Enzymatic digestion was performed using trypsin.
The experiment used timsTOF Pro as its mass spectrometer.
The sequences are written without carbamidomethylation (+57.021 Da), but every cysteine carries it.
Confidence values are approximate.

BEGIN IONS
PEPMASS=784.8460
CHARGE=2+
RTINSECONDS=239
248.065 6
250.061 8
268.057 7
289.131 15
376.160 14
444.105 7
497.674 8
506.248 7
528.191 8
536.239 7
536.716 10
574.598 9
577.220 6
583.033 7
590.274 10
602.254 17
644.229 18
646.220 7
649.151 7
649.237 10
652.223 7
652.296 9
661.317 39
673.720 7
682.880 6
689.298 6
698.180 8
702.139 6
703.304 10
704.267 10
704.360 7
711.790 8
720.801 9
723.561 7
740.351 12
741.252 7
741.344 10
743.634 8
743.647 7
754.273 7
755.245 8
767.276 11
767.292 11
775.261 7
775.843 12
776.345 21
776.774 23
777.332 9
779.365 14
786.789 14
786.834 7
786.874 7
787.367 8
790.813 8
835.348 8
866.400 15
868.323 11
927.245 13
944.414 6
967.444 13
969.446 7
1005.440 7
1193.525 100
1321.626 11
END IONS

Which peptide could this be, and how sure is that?
SCKPETSGPPHEDK (near certain, 99%)

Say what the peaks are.
248.065 = b2 | 289.131 = internal-CK | 376.160 = b3 | 602.254 = b5 | 661.317 = y12++ | 703.304 = b6 | 711.790 = b13++ | 741.344 = y13++ | 775.843 = parent-H2O++ | 776.345 = parent-NH3++ | 779.365 = y7 | 866.400 = y8 | 944.414 = b9 | 967.444 = y9 | 1193.525 = y11 | 1321.626 = y12